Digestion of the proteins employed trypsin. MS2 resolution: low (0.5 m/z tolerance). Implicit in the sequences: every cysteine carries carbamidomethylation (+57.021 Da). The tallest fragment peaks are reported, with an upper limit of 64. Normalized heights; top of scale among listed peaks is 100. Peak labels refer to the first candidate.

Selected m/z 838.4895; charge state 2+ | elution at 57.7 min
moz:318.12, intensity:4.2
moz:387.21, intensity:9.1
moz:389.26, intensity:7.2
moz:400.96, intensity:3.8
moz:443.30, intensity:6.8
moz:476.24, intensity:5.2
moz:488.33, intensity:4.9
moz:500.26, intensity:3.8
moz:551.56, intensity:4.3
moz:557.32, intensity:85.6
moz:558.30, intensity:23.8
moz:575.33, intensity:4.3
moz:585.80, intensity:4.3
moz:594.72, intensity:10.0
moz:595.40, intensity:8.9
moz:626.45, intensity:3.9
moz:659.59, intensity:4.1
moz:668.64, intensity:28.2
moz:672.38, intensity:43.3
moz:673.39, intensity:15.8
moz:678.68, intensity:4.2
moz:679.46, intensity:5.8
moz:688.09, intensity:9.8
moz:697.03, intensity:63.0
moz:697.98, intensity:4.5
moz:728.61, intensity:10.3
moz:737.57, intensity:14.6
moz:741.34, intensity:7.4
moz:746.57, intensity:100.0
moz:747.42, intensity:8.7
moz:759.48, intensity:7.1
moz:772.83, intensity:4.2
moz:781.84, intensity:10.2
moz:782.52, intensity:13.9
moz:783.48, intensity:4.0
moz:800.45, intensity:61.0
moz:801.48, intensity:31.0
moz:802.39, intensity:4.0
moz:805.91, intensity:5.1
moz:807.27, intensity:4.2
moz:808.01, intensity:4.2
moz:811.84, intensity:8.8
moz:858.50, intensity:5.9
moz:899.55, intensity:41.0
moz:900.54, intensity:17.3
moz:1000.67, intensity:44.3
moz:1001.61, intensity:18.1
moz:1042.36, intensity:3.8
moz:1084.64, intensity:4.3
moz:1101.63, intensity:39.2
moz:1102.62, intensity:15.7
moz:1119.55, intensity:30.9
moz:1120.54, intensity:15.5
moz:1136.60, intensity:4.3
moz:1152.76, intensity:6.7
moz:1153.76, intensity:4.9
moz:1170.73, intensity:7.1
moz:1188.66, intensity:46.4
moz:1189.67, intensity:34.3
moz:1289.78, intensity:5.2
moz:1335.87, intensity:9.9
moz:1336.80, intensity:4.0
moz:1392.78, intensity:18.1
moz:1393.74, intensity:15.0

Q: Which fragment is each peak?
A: 387.21 y_3; 488.33 b_5; 500.26 y_4; 557.32 y_5; 558.30 y_5 M+1; 575.33 b_6; 585.80 y_11-H2O²⁺; 594.72 y_11²⁺; 668.64 y_12²⁺; 672.38 y_6; 673.39 y_6 M+1; 688.09 y_13-H2O²⁺; 697.03 y_13²⁺; 737.57 y_14-H2O²⁺; 746.57 y_14²⁺; 759.48 b_8-H2O; 781.84 y_15²⁺; 800.45 y_7; 801.48 y_7 M+1; 858.50 b_9-H2O; 899.55 y_8; 900.54 y_8 M+1; 1000.67 y_9; 1001.61 y_9 M+1; 1084.64 y_10-NH3; 1101.63 y_10; 1102.62 y_10 M+1; 1119.55 b_11; 1120.54 b_11 M+1; 1170.73 y_11-H2O; 1188.66 y_11; 1189.67 y_11 M+1; 1289.78 b_13; 1335.87 y_12; 1336.80 y_12 M+1; 1392.78 y_13; 1393.74 y_13 M+1

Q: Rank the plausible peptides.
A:
- LAVGFSTTVKDGILVR, 99%

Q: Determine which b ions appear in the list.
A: b5, b6, b11 and b13.

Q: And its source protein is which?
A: Neurexin-3 (Nrxn3, Q6P9K9, Mus musculus), residues 1118 to 1133 (other genes whose proteins hold it: 3).